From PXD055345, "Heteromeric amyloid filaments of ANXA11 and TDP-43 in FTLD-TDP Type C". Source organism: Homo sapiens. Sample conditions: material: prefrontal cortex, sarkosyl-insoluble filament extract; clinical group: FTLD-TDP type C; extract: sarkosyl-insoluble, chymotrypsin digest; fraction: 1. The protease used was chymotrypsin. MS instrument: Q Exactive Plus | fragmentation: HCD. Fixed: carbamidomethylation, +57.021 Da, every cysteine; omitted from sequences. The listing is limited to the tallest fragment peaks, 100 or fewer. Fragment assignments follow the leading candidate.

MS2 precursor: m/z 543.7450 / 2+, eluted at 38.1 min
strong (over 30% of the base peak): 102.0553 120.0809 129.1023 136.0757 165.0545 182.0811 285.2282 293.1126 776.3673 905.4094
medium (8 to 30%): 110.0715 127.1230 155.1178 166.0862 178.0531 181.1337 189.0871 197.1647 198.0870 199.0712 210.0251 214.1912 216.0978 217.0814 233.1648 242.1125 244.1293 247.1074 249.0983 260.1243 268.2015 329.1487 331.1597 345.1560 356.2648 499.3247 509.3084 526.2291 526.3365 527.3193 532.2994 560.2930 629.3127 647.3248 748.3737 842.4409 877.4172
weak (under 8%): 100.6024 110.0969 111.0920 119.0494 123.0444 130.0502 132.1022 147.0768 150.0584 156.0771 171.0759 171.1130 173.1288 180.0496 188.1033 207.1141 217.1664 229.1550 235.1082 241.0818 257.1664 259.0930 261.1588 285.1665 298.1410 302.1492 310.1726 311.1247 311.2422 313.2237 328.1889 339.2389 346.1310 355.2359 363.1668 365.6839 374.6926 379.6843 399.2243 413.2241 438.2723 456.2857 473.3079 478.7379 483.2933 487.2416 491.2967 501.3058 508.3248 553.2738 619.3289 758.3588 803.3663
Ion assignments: 182.0811 [y(1)], 120.0809 [immonium F], 776.3673 [b(8)], 136.0757 [immonium Y], 905.4094 [b(9)], 293.1126 [y(2)-H2O], 102.0553 [immonium E], 877.4172 [a(9)], 748.3737 [a(8)], 560.2930 [b(6)], 647.3248 [b(7)], 629.3127 [b(7)-H2O], 532.2994 [a(6)], 758.3588 [b(8)-H2O], 619.3289 [a(7)], 413.2241 [b(5)], 363.1668 [int. GAFS], 285.1665 [b(3)], 379.6843 [b(8)-H2O^2], 311.1247 [y(2)], 207.1141 [b(5)^2]
Candidate: GARGAFSEEY
Confidence in the match: 99%
Also possible: n/a
Chemical formula: C47H67N13O17; Calculated monoisotopic mass: 1085.4778 Da; Precursor error: -2.2 ppm; Explained intensity: 45%; Observed mass: 1085.475 Da; Peptide ends: one end was not made by the enzyme